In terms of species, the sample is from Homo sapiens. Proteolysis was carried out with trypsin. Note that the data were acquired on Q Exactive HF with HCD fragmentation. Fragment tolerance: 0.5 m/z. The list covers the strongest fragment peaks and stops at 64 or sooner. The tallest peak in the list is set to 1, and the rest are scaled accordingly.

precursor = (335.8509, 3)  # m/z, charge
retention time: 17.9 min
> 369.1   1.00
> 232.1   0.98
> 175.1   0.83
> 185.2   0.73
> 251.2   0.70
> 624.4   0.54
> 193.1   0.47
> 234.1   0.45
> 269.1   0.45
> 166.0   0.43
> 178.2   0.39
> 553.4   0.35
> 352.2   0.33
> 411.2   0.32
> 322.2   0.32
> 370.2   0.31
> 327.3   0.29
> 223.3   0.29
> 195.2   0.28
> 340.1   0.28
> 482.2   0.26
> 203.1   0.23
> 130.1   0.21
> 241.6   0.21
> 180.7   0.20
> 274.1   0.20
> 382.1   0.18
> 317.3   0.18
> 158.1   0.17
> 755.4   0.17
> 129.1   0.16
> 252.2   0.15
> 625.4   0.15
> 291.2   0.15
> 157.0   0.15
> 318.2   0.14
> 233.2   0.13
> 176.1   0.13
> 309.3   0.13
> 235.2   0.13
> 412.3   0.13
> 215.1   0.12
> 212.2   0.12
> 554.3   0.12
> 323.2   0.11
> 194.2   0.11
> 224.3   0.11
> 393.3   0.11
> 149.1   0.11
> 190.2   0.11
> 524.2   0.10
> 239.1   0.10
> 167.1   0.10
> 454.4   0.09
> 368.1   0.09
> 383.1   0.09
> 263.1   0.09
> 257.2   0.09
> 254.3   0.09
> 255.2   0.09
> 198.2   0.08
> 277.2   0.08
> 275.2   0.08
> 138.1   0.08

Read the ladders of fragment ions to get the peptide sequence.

Since the precursor at m/z 335.8509 has charge 3+, its neutral mass is 1004.531 Da.

For the y series, read from the C-terminus and start from water plus a proton (19.018):
y1 175.1: +156.1 = R
y2 232.1: +57.0 = G
y3 369.1: +137.0 = H
y4 482.2: +113.1 = L/I
y5 553.4: +71.2 = A
y6 624.4: +71.0 = A
y7 755.4: +131.0 = M
From the final y ion to the full peptide (MH+): 250.1 = a mass that would fit H + L/I, or S + Y

With a proton (1.007) as the starting point, the b ladder from the N-terminus reads:
b2 251.2: +250.2 = a mass that would fit H + L/I, or S + Y
b3 382.1: +130.9 = M
b5 524.2: +142.1 = perhaps A + A

From these steps alone: {250.2}MAALHGR. Each L may be isoleucine.

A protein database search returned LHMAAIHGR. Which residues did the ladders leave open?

LH accounts for the 250.2 gap (calc. 250.143).
Calculated mass 1004.534 Da; observed 1004.531 Da.

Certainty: 0.99
Fragment ions:
m/z 175.1: y1
m/z 185.2: y3^2 or y5^3
m/z 232.1: y2
m/z 241.6: y4^2
m/z 251.2: b2
m/z 263.1: b5^2
m/z 277.2: y5^2
m/z 369.1: y3
m/z 370.2: y3 M+1
m/z 382.1: b3
m/z 482.2: y4
m/z 524.2: b5
m/z 553.4: y5
m/z 554.3: y5 M+1
m/z 624.4: y6
m/z 625.4: y6 M+1
m/z 755.4: y7